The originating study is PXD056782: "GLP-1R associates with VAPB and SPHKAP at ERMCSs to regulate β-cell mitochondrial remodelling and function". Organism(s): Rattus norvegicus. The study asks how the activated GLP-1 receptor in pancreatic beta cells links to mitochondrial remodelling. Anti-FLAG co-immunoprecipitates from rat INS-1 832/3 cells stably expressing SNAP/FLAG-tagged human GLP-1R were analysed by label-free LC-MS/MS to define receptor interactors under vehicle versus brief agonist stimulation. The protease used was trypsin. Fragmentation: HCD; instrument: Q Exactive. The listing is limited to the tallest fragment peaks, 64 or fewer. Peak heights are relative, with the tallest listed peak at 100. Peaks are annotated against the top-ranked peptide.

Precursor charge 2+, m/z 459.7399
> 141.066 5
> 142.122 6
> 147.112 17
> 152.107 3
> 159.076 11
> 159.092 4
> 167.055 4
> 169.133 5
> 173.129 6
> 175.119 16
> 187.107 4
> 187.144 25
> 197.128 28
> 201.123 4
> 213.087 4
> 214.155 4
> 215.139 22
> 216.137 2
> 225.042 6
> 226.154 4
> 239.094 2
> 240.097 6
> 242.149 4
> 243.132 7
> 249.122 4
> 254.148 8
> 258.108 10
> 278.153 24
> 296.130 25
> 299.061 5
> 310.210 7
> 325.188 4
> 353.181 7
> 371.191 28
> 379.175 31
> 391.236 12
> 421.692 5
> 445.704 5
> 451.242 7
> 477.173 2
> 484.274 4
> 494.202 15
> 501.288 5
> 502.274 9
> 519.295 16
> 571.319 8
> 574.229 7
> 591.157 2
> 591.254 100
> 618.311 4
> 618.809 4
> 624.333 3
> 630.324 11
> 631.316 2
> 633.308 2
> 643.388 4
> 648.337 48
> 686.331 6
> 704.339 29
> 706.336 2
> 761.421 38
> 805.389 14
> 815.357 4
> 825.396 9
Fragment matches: 175.119 y1, 379.175 y3, 494.202 y4, 591.254 y5, 296.130 y5++, 704.339 y6, 805.389 y7, 215.139 b2, 477.173 y4-NH3, 239.094 y4-NH3++, 574.229 y5-NH3, 686.331 y6-H2O, 197.128 b2-H2O, 310.210 b3-H2O, 187.144 a2, 213.087 internal PD
Best hit: LTLPDTCR (prob. 99%)
Monoisotopic mass: 917.4641 Da
Share of listed intensity explained: 46%
Measured neutral mass: 917.465 Da
Order taken from the database: T6-C7